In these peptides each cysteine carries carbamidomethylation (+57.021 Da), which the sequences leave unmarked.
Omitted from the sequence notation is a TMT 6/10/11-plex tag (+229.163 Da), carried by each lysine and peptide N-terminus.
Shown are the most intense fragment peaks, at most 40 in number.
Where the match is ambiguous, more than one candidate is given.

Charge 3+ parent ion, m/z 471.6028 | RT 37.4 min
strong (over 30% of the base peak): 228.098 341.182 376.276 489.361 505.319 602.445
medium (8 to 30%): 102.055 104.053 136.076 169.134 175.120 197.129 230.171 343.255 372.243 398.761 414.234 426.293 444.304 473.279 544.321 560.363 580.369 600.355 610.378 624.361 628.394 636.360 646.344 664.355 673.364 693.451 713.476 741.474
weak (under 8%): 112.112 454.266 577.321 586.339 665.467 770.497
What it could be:
#1 M[+15.9949]LSSIMEK (confidence 0.99)
Chemical formula: C55[13C]8H111N11[15N]2O18S2 | Calculated monoisotopic mass: 1411.7821 Da | Precursor error: +3.2 ppm | Intensity explained: 34% | Measured neutral mass: 1411.787 Da
Matched peaks: {"376.276": "y1 +K", "505.319": "y2 +E", "636.360": "y3 +M", "577.321": "b3 +M[+15.9949]LS", "664.355": "b4 +S", "426.293": "b2-CH4SO", "600.355": "b4-CH4SO", "646.344": "b4-H2O", "102.055": "imm E", "104.053": "imm M", "230.171": "whole tag"}

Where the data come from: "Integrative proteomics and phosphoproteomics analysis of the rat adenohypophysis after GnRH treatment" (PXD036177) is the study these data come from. The specimen is from Rattus norvegicus. enzyme=trypsin. The spectra come from Q Exactive HF, and fragmentation was by HCD.